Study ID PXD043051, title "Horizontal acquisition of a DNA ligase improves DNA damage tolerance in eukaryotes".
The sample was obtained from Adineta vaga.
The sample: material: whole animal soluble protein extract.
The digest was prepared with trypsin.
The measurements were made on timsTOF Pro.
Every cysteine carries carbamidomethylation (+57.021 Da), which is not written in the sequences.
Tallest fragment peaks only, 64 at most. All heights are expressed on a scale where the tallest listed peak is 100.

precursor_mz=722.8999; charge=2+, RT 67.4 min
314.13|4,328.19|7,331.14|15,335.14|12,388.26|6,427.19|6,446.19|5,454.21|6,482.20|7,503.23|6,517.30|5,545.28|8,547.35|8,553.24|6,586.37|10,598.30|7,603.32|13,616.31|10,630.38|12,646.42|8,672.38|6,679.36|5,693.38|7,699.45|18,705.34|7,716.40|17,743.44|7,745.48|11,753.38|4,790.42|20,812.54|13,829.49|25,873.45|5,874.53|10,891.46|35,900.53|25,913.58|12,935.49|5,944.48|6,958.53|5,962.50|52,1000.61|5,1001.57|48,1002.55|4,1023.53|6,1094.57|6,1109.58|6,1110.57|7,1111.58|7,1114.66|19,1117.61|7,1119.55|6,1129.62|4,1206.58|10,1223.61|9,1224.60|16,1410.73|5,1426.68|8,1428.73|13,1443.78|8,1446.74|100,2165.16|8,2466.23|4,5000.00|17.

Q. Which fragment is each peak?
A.
| m/z | ion |
|---|---|
| 331.14 | b3 |
| 598.30 | b6-H2O |
| 603.32 | y5 |
| 616.31 | b6 |
| 716.40 | y6 |
| 829.49 | y7 |
| 900.53 | y8 |
| 1001.57 | y9 |
| 1114.66 | y10 |

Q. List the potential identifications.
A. IGCITALINSNLR
Probability: 99%

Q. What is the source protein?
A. Very long-chain fatty acid transport protein (QVE165_LOCUS30931, A0A815DCS8, Adineta steineri), residues 620 to 632; it is shared, with other genes numbering 8.